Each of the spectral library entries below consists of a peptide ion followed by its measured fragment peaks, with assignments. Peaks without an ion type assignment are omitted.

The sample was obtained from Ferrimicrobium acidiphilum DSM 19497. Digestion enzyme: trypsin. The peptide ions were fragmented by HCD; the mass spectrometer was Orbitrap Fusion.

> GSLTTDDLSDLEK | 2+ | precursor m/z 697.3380
147.11 ... 8 "y1"
215.14 ... 10 "internal-LT"
240.13 ... 21 "b3-H2O"
341.18 ... 9 "b4-H2O"
359.20 ... 16 "b4"
442.23 ... 8 "b5-H2O"
591.30 ... 12 "y5"
688.33 ... 24 "parent-H2O^2+"
704.38 ... 10 "y6"
819.42 ... 22 "y7"
934.44 ... 56 "y8"
1035.49 ... 100 "y9"
1100.52 ... 12 "b11-H2O"
1136.53 ... 84 "y10"
Match probability: 99%